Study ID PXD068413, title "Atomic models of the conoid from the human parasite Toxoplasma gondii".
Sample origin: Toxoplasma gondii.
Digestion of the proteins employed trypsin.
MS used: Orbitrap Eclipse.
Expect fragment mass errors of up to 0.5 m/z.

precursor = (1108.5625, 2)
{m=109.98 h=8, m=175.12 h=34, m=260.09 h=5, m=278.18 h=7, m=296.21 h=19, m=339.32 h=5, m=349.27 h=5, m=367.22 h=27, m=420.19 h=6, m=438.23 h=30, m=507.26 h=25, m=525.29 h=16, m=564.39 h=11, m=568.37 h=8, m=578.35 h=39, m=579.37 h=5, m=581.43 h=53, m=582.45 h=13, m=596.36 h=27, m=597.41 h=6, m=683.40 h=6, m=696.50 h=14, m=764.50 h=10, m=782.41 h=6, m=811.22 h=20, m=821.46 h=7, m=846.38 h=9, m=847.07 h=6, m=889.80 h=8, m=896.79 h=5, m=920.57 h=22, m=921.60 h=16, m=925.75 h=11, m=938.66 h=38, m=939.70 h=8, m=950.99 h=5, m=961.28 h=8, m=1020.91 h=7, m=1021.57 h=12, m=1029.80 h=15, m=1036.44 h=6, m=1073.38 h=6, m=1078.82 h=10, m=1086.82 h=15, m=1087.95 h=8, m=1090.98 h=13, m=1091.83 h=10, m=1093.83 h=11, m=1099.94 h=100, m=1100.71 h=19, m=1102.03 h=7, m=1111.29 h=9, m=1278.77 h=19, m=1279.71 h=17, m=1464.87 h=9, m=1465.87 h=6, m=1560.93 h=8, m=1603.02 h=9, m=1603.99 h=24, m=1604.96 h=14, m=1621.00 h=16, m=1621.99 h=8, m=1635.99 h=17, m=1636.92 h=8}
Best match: ASHAASAPQVTAADIEDLHRR
Chance of being right: 0.99
Formula: C92H150N32O32
Calculated mass: 2215.1094 Da
Error: +0.5 ppm
Matched intensity: 72%
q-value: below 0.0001
Organism: Toxoplasma gondii
Order taken from the database: P8-Q9, A12-D14, I15-E16, L18-R20
Assigned peaks:
y1	175.12
b3-H2O	278.18
b3	296.21
a4	339.32
b4-H2O	349.27
b4	367.22
b5-H2O	420.19
b5	438.23
b6-H2O	507.26
b6	525.29
y4-NH3	564.39
a7	568.37
b7-H2O	578.35
y4	581.43
y4 M+1	582.45
b7	596.36
b7 M+1	597.41
y5	696.50
y14(2+)	811.22
b9	821.46
y15(2+)	846.38
b10	920.57
y17(2+)	925.75
y7	938.66
y7 M+1	939.70
y18(2+)	961.28
b11	1021.57
y19(2+)	1029.80
y20(2+)	1073.38
p-H2O(2+)	1099.94
b14 or y11-H2O	1278.77
y14-NH3	1603.99
y14-NH3 M+1	1604.96
y14	1621.00
y14 M+1	1621.99